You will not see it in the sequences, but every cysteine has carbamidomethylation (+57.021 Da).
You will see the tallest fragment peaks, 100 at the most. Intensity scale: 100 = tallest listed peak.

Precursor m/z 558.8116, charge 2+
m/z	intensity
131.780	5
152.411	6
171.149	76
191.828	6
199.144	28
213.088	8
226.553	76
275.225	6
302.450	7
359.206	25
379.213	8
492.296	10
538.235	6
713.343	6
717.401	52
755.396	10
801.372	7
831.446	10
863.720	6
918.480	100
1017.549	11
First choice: VVSNPQLGFR (99%)
Molecular formula: C50H81N15O14
Monoisotopic mass: 1115.6087 Da
Share of listed intensity explained: 68%
Cleavages seen: 6 of 9
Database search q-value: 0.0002
From protein: ABC-type transport system, substrate-binding protein (SAMN02745226_01746, A0A1M7T9A5)
Location: 315-324
Neutral mass: 1115.609 Da
Residues whose order the peaks leave open: P5-Q6, G8-R10
Annotation: y3 (379.21), y4 (492.30), y6 (717.40), y6 2+ (359.21), y7 (831.45), y8 (918.48), y9 (1017.55), b2 (199.14), a2 (171.15)

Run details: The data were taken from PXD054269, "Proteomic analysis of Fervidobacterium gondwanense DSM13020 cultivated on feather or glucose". Sample organism: Fervidobacterium gondwanense DSM 13020. Sample conditions: strain: DSM 13020; genome: CP126501. Protein cleavage by trypsin. The instrument was Orbitrap Exploris 480.